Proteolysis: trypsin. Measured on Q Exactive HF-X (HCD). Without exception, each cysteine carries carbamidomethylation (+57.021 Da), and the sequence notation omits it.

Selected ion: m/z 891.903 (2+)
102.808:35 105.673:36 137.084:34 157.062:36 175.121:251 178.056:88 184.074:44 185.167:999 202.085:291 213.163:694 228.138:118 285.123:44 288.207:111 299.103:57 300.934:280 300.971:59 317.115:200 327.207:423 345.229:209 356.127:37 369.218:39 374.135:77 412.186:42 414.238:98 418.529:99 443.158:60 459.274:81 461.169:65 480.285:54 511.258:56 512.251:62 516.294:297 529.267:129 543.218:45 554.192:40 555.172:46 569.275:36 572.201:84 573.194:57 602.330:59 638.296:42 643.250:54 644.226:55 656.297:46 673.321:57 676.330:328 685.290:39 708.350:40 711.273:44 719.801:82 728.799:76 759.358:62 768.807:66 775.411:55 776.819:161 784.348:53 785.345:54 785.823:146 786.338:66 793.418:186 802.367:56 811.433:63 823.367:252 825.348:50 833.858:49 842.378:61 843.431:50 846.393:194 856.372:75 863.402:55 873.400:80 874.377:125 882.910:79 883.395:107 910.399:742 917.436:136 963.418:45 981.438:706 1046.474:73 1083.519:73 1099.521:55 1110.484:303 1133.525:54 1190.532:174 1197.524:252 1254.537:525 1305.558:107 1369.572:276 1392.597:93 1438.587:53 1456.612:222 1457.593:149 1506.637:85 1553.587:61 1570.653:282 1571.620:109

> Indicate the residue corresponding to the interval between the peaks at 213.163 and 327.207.
The gap amounts to 114.044; the matching residue is asparagine (N) at residue mass 114.043.

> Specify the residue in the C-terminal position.
Arginine, R.

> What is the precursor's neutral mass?
The m/z less the proton mass (1.00728), all multiplied by 2, is 1781.791 Da.

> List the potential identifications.
VINSDGSEASM(ox)CGNGLR - 0.99

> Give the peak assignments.
y1 175.121
NS-H2O internal 184.074
a2 185.167
NS internal 202.085
b2 213.163
IN internal 228.138
y2 288.207
NSD-H2O internal 299.103
NSD internal 317.115
b3 327.207
y3 345.229
NSDG internal 374.135
b4 414.238
y4 459.274
b5-H2O 511.258
y5 516.294
b5 529.267
b7-NH3 656.297
b7 673.321
y6 676.330
y13(2+) 685.290
y14-H2O(2+) 719.801
y14(2+) 728.799
y15-H2O(2+) 776.819
b8-NH3 785.345
y15(2+) 785.823
b8 802.367
y7 823.367
y16-NH3(2+) 833.858
y16(2+) 842.378
b9-NH3 856.372
b9 873.400
prec-NH3(2+) 883.395
y8 910.399
y9-CH4SO 917.436
y9-H2O 963.418
y9 981.438
y10 1110.484
y12-CH4SO 1190.532
y11 1197.524
y12 1254.537
y13-CH4SO 1305.558
y13 1369.572
y14-CH4SO 1392.597
y14-H2O 1438.587
y14 1456.612
y15-CH4SO 1506.637
y15 1570.653

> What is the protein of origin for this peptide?
Diaminopimelate epimerase (dapF, A0A2R8A198, Carnobacterium divergens), residues 70 to 86; the same sequence is also encoded elsewhere (other genes: 1).

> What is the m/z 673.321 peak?
m/z 673.321 is assigned as b7, that is, the first 7 residues (VINSDGS), charge 1+.

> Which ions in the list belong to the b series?
b2, b3, b4, b5, b7, b8 and b9.